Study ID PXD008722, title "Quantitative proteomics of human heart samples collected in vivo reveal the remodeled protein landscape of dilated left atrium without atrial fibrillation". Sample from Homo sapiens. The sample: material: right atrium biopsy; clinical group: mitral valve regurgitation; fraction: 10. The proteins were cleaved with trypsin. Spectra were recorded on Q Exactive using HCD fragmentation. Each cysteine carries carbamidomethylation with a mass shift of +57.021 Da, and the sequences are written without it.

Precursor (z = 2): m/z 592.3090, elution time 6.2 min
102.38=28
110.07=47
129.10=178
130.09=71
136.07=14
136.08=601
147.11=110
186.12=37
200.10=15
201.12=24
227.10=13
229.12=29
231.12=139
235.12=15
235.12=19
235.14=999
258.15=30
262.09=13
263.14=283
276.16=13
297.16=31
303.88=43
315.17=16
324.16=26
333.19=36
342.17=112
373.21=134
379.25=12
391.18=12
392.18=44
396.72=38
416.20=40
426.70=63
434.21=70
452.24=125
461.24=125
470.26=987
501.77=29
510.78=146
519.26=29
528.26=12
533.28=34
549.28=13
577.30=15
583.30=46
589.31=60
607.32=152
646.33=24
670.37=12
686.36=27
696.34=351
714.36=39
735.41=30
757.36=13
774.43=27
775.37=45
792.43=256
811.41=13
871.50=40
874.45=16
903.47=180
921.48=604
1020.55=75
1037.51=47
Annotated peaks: y1 = 147.11 | y2 = 276.16 | y3 = 373.21 | y4 = 470.26 | y5 = 607.32 | y6 = 735.41 | y7 = 792.43 | y7(2+) = 396.72 | y8 = 921.48 | y8(2+) = 461.24 | y9 = 1020.55 | y9(2+) = 510.78 | b2 = 263.14 | b3 = 392.18 | b5 = 577.30 | b6 = 714.36 | b7 = 811.41 | b9 = 1037.51 | b9(2+) = 519.26 | y1-H2O = 129.10 | y1-NH3 = 130.09 | y2-H2O = 258.15 | y5-H2O = 589.31 | y7-H2O = 774.43 | y8-H2O = 903.47 | y9-H2O(2+) = 501.77 | b6-H2O = 696.34 | a2 = 235.14 | a6 = 686.36 | precursor-H2O(2+) = 583.30 | int(GK) = 186.12 | int(VE-CO) = 201.12 | int(PE) = 227.10 | int(VE) = 229.12 | int(HP) = 235.12 | int(EGK-H2O) = 297.16 | int(EGK) = 315.17 | int(PPE) = 324.16 | H immonium = 110.07 | Y immonium = 136.08
Likeliest peptide: YVEGKHPPEK - 99%
Modifications: none
Chemical formula: C54H82N14O16
Monoisotopic mass: 1182.6033 Da
Precursor mass error: +0.1 ppm
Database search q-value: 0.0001
Source protein: Heat shock 70 kDa protein 12A (HSPA12A, O43301)
Residues: 545-554
Protein's organism: Homo sapiens
Precursor neutral mass: 1182.603 Da